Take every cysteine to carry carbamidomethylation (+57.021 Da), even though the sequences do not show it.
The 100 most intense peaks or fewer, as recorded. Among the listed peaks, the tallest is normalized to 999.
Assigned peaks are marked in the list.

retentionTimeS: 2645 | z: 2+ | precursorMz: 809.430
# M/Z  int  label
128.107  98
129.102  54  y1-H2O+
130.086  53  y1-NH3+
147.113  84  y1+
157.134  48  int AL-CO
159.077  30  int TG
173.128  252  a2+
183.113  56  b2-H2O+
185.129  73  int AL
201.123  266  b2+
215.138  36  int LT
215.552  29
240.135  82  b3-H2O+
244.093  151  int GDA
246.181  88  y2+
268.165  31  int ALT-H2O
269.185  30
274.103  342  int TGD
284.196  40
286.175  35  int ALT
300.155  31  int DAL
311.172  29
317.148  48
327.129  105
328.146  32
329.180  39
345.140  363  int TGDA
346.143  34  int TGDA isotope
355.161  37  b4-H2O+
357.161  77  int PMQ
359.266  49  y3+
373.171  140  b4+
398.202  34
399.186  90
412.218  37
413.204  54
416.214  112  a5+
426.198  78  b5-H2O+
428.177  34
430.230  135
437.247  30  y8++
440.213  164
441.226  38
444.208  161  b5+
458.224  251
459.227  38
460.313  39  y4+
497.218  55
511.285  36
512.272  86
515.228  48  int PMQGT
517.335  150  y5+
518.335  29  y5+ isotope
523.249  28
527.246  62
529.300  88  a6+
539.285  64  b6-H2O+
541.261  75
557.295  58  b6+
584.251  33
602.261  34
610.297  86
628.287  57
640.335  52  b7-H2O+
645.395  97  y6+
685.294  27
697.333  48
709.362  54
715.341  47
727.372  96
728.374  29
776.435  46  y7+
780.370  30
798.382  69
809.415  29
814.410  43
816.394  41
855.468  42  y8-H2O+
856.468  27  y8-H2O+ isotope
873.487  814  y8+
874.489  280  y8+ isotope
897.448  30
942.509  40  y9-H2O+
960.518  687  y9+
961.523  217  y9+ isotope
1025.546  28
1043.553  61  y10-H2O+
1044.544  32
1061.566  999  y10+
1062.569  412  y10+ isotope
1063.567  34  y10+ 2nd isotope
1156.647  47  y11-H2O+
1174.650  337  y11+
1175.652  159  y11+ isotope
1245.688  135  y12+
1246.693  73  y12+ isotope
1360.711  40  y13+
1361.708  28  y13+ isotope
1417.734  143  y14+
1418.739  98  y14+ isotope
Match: VTGDALTSPMQGTIVK, 99%
Calculated monoisotopic mass: 1616.8444 Da | Intensity explained: 77% | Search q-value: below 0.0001 | Organism: Frankia alni | Neutral mass: 1616.845 Da | Order not fixed by the main ion series: V1-T2

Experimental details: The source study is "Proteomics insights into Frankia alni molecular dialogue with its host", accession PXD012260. The sample originates from Frankia alni ACN14a. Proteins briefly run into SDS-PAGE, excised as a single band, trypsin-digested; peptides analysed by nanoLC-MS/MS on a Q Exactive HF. The proteins had been digested by trypsin.